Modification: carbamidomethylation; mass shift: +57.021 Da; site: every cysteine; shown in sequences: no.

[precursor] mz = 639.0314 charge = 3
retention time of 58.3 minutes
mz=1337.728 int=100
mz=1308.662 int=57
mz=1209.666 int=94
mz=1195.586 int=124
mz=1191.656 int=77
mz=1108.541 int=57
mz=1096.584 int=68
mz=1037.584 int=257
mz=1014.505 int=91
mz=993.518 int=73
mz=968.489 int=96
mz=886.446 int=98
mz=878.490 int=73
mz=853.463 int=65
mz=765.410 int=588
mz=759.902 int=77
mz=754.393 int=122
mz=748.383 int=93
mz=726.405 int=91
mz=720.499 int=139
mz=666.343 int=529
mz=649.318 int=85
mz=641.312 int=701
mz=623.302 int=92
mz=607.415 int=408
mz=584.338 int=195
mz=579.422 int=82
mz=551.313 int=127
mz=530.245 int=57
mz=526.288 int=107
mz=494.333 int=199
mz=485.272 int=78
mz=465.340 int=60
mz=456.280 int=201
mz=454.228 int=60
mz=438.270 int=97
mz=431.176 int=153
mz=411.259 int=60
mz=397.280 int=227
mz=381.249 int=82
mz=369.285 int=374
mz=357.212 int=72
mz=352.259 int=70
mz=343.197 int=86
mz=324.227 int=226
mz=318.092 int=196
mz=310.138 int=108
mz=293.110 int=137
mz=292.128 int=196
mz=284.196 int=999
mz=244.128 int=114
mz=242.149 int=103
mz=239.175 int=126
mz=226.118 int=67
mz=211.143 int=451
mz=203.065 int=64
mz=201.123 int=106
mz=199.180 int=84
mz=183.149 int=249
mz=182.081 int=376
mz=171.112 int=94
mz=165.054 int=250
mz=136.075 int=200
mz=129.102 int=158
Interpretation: LGLIPLISDDIVDKLQY
Estimated confidence: 99%
Modifications: none | Chemical formula: C89H147N19O27 | Theoretical neutral mass: 1914.0714 Da | Backbone bonds with an ion: 14 of 16
Fragment matches: 136.08: immonium Y, 171.11: b2, 182.08: y1, 183.15: internal IP-CO, 201.12: internal IS, 203.07: internal SD, 211.14: internal IP, 242.15: internal LQ, 244.13: internal DK, 284.20: b3, 292.13: y2-H2O, 293.11: y2-NH3, 310.14: y2, 318.09: internal SDD, 324.23: internal LIP, 343.20: internal VDK, 357.21: internal DKL, 369.29: a4, 381.25: internal GLIP, 397.28: b4, 411.26: internal PLIS, 431.18: internal ISDD, 456.28: internal IVDK, 485.27: internal DKLQ, 494.33: b5, 526.29: internal PLISD, 551.31: y4, 579.42: a6, 607.42: b6, 641.31: internal PLISDD, 649.32: y5-NH3, 666.34: y5, 720.50: b7, 748.38: y6-NH3, 759.90: y13 2+, 765.41: y6, 878.49: y7, 993.52: y8, 1037.58: b10, 1108.54: y9, 1195.59: y10, 1308.66: y11

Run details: Species sampled: Homo sapiens. For these spectra the fragmentation method was HCD.